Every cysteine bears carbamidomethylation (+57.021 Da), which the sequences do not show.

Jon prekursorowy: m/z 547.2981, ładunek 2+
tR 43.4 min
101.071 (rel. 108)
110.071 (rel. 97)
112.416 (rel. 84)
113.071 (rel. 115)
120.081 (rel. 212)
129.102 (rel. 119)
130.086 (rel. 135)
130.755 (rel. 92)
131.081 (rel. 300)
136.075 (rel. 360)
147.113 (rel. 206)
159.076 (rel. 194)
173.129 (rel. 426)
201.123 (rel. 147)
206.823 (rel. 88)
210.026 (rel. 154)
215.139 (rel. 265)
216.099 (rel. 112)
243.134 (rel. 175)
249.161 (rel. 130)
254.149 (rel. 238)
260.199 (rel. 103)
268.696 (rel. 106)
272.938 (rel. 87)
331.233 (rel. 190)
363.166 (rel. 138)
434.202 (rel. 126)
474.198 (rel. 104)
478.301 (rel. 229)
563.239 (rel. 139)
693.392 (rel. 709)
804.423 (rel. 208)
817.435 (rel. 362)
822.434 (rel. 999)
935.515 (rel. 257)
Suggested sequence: ASLESQFAIK, probability 0.99
Mods: none; Calculated monoisotopic mass: 1092.5815 Da; Precursor mass error: +0.1 ppm; Bonds covered: 7 of 9; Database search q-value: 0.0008; Neutral mass: 1092.582 Da; Residues whose order the peaks leave open: A1-S2, S5-Q6
Peak identities: 822.434 y7, 693.392 y6, 173.129 internal SL-28, 131.081 a2, 215.139 internal LE-28, 935.515 y8, 254.149 b3-18, 478.301 y4, 120.081 immonium F, 804.423 y7-18, 147.113 y1, 159.076 b2, 331.233 y3, 243.134 internal LE, 201.123 internal SL, 363.166 internal SQF, 130.086 y1-17, 434.202 internal SQFA, 129.102 y1-18, 216.099 internal SQ, 101.071 immonium Q, 260.199 y2

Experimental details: The digestion used trypsin. Which instrument and fragmentation? Q Exactive and HCD.